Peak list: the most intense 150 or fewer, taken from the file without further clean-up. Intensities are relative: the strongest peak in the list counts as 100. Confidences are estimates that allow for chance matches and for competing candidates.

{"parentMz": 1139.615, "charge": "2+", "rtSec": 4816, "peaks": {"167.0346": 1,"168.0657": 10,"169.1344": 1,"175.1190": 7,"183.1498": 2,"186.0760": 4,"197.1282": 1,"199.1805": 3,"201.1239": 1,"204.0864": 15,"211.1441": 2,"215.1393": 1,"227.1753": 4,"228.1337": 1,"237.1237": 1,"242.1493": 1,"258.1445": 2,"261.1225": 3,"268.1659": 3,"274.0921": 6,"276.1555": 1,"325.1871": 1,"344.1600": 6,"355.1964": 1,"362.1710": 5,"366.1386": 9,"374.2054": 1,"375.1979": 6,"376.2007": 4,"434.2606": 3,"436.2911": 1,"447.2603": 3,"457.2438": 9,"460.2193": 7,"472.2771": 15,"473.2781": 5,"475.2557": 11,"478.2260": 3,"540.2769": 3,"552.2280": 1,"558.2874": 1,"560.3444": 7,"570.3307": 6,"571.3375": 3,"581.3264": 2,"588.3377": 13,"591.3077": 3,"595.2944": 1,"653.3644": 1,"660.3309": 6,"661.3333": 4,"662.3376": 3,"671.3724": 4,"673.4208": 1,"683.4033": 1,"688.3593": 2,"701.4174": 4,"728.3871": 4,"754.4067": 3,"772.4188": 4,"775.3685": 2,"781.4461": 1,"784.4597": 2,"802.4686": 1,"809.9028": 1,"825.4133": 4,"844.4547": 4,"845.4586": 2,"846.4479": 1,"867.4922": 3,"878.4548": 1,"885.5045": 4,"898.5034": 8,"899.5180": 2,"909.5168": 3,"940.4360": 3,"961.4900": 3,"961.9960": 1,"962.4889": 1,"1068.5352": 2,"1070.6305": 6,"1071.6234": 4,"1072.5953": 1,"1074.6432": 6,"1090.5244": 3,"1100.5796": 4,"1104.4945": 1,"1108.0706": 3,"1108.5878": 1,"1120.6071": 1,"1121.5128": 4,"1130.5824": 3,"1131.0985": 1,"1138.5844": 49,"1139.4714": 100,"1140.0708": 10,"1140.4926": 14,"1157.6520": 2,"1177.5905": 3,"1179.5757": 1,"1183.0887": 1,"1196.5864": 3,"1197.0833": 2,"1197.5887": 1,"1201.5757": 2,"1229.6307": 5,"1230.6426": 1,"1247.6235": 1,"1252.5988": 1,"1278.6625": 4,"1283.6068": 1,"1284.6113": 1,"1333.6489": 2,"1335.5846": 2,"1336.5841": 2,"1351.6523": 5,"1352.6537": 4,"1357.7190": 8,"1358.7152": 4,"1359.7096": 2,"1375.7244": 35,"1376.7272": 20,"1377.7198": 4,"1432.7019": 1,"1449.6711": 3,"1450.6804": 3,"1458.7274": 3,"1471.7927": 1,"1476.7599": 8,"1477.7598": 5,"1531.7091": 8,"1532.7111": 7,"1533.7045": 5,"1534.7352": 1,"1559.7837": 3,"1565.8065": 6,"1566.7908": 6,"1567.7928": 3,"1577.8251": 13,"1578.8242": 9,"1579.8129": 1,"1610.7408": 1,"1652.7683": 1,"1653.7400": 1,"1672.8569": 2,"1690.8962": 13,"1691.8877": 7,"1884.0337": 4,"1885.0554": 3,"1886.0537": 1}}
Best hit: LPYTIITTPPLKDFSLW[+15.9949]EK
Est. probability: 75%
Lower-ranked matches: another sequence or form (25%)
Ion assignments: 183.1498 -> a(2), 211.1441 -> b(2), 258.1445 -> y(2)-H2O, 276.1555 -> y(2), 344.1600 -> internal PYT-H2O, 362.1710 -> internal PYT, 374.2054 -> b(3), 436.2911 -> internal PPLK, 447.2603 -> a(4), 457.2438 -> b(4)-H2O, 460.2193 -> y(3)-H2O, 475.2557 -> b(4), 478.2260 -> y(3), 560.3444 -> a(5), 570.3307 -> b(5)-H2O, 571.3375 -> b(5)-H2O 13C, 588.3377 -> b(5), 591.3077 -> y(4), 660.3309 -> y(5)-H2O, 661.3333 -> y(5)-H2O 13C, 662.3376 -> y(5)-H2O 13C2, 673.4208 -> a(6), 683.4033 -> b(6)-H2O, 688.3593 -> y(11)^2+, 701.4174 -> b(6), 784.4597 -> b(7)-H2O, 802.4686 -> b(7), 825.4133 -> y(6), 844.4547 -> b(15)^2+, 885.5045 -> b(8)-H2O, 940.4360 -> y(7), 1068.5352 -> y(8), 1131.0985 -> precursor-NH3^2+, 1278.6625 -> y(10), 1357.7190 -> y(11)-H2O, 1358.7152 -> y(11)-H2O 13C, 1359.7096 -> y(11)-H2O 13C2, 1375.7244 -> y(11), 1376.7272 -> y(11) 13C, 1377.7198 -> y(11) 13C2, 1458.7274 -> y(12)-H2O, 1476.7599 -> y(12), 1477.7598 -> y(12) 13C, 1559.7837 -> y(13)-H2O, 1577.8251 -> y(13), 1578.8242 -> y(13) 13C, 1672.8569 -> y(14)-H2O, 1690.8962 -> y(14), 1691.8877 -> y(14) 13C

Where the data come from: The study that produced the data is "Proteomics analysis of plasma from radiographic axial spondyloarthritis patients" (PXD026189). In terms of species, the sample is from Homo sapiens. Sample conditions: material: depleted plasma; time: baseline; treatment: none (pre-treatment); clinical group: axial spondyloarthritis, responder. The proteins had been digested by trypsin. Acquisition instrument: Q Exactive HF.